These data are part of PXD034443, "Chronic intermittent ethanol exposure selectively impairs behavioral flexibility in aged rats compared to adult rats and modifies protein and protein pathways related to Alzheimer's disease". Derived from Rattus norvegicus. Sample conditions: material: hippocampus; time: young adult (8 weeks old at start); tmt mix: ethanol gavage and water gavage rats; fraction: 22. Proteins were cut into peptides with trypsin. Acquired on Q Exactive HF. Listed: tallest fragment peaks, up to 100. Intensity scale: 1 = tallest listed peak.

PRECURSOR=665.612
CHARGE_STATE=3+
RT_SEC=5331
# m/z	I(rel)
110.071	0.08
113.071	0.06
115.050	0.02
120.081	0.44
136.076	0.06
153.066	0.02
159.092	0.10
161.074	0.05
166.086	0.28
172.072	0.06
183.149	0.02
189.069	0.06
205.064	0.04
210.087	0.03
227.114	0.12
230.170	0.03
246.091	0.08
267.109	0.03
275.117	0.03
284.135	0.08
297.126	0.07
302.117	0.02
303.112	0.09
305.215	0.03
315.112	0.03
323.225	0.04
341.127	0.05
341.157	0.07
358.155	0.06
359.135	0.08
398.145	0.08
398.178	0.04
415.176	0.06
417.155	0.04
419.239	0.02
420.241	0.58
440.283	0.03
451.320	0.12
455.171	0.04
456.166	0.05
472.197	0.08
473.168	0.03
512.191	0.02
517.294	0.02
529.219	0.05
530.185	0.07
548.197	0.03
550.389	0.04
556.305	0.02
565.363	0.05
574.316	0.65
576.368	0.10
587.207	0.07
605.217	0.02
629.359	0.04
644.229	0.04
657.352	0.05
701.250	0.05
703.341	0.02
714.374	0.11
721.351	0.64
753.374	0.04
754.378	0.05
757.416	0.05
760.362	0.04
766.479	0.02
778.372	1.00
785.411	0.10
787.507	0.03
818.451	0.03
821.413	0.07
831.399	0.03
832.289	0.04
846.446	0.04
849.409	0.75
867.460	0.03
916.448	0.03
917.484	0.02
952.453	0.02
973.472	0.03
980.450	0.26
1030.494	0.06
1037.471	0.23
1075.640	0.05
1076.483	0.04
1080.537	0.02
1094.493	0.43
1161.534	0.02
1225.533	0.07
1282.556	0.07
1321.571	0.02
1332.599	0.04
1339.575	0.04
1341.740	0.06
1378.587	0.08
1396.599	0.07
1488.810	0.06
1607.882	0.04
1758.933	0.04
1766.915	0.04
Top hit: [+304.2071]-DPGM[+15.9949]GAMGGMGGGMGGGMF 0.99
Molecular formula: C74[13C]7H128N20[15N]2O26S5
Share of listed intensity explained: 71%
Bond coverage: 15 of 18
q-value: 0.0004
Source protein: 60 kDa heat shock protein, mitochondrial (Hspd1, P63039)
Order not fixed by the main ion series: M14-G17
Assignments: 115.050 (internal GG), 120.081 (imm F), 161.074 (internal MG-CO), 166.086 (y1), 172.072 (internal GGG), 189.069 (internal MG), 205.064 (internal GM[+15.9949]), 246.091 (internal MGG), 297.126 (y2), 302.117 (internal PGM[+15.9949]), 303.112 (internal GGMG), 305.215 (tag ion), 420.241 (b1), 517.294 (b2), 556.305 (b3-H2O), 574.316 (b3), 657.352 (b4-CH4SO), 703.341 (b4-H2O), 714.374 (b5-CH4SO), 721.351 (b4), 760.362 (b5-H2O), 778.372 (b5), 785.411 (b6-CH4SO), 821.413 (a6), 831.399 (b6-H2O), 849.409 (b6), 916.448 (b7-CH4SO), 952.453 (a7), 973.472 (b8-CH4SO), 980.450 (b7), 1030.494 (b9-CH4SO), 1037.471 (b8), 1076.483 (b9-H2O), 1094.493 (b9), 1161.534 (b10-CH4SO), 1225.533 (b10), 1282.556 (b11), 1321.571 (b12-H2O), 1332.599 (b13-CH4SO), 1339.575 (b12), 1378.587 (b13-H2O), 1396.599 (b13)